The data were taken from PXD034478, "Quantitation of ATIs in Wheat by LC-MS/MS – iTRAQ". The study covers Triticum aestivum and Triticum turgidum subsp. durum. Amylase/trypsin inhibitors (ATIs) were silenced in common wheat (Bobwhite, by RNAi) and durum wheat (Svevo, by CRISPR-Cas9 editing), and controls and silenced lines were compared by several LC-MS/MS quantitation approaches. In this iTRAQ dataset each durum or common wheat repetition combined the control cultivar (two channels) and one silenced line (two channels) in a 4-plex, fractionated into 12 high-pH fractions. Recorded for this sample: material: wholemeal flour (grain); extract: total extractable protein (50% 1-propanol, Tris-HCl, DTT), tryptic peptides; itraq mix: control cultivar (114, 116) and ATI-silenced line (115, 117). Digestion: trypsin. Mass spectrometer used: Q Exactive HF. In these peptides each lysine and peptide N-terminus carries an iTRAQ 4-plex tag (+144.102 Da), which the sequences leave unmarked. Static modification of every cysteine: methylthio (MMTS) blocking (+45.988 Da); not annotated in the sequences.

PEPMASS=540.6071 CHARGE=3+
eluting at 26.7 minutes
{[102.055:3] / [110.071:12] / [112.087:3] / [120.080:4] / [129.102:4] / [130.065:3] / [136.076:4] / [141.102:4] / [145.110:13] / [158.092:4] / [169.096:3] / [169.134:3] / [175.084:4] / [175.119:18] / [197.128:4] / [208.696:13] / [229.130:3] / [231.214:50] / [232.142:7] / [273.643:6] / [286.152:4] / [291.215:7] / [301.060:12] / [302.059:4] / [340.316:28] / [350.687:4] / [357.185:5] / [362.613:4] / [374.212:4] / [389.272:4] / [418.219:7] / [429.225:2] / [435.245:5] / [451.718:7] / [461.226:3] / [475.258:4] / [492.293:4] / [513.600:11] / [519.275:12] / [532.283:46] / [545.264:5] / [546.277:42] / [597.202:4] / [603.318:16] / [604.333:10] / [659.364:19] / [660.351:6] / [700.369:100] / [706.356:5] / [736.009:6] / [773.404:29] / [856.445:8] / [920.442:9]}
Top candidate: SWQLNM(ox)PAGTAGAR (confidence 99%)
Modifications: oxidation on M6; Mass error: -0.8 ppm; Cleavages seen: 11 of 13; Neutral mass: 1618.799 Da; Residues the ladder does not order: A11-A13
Matched peaks:
* 112.087 = immonium R-NH3
* 141.102 = internal PA-CO
* 145.110 = cleaved tag
* 158.092 = y1-NH3
* 169.096 = internal PA
* 175.119 = y1
* 229.130 = y2-NH3
* 232.142 = b1
* 286.152 = y3-NH3
* 350.687 = y8++
* 357.185 = y4-NH3
* 374.212 = y4
* 418.219 = b2
* 475.258 = y5
* 519.275 = p-CH4SO+++
* 532.283 = y6
* 546.277 = b3
* 603.318 = y7
* 659.364 = b4
* 700.369 = y8
* 773.404 = b5
* 856.445 = b6-CH4SO
* 920.442 = b6